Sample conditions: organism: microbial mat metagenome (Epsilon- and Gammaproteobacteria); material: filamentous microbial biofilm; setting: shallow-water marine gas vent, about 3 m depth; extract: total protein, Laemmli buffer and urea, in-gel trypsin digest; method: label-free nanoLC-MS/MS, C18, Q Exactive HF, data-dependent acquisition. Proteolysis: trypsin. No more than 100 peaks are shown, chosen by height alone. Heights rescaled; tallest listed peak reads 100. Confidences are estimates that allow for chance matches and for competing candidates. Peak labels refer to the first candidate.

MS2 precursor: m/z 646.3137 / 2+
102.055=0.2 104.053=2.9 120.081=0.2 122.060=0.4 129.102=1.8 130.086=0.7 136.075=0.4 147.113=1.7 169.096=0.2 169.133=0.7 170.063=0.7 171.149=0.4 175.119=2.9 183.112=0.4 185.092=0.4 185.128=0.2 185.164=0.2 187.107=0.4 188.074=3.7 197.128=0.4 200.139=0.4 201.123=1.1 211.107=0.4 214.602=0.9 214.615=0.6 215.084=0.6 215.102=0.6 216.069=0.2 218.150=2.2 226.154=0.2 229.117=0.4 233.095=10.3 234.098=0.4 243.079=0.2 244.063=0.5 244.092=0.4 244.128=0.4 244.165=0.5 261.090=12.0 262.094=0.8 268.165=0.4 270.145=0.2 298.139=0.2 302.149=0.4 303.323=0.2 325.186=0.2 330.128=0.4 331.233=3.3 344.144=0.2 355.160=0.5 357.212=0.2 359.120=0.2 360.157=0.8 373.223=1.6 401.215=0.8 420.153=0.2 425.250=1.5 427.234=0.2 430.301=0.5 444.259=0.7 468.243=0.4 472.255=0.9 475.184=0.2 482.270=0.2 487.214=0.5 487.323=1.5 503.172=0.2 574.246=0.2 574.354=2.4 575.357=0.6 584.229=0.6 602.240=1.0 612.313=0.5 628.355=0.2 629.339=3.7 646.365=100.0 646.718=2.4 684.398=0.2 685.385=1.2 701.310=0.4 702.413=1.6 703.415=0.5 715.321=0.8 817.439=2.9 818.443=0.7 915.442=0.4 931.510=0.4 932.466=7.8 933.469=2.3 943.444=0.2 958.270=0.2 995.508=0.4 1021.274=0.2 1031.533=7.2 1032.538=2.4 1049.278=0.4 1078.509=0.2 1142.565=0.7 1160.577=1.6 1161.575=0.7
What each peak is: 147.113 [y1], 218.150 [y2], 331.233 [y3], 430.301 [y4], 487.323 [y5], 574.354 [y6], 702.413 [y7], 817.439 [y8], 932.466 [y9], 1031.533 [y10], 1160.577 [y11], 261.090 [b2], 360.157 [b3], 475.184 [b4], 129.102 [y1-H2O], 130.086 [y1-NH3], 200.139 [y2-H2O], 201.123 [y2-NH3], 684.398 [y7-H2O], 685.385 [y7-NH3], 915.442 [y9-NH3], 1142.565 [y11-H2O], 243.079 [b2-H2O], 233.095 [a2], 185.128 [int LA], 187.107 [int VD-CO], 211.107 [int EV-H2O], 215.102 [int VD], 229.117 [int EV], 244.092 [int DQ], 244.128 [int SGV], 330.128 [int VDD], 344.144 [int EVD], 357.212 [int SGVL], 359.120 [int DDQ], 102.055 [imm(E)], 104.053 [imm(M)], 234.098 [a2 M+1], 262.094 [b2 M+1], 575.357 [y6 M+1], 703.415 [y7 M+1], 818.443 [y8 M+1], 933.469 [y9 M+1], 1032.538 [y10 M+1], 1161.575 [y11 M+1]
Putative peptide: MEVDDQSGVLAK (99%)
Molecular formula: C53H90N14O21S | Monoisotopic mass: 1290.6126 Da | Mass error: +0.2 ppm | Explained intensity: 37% | Backbone bonds with an ion: 11 of 11 | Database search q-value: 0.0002 | Neutral mass: 1290.613 Da | Residues the ladder does not order: none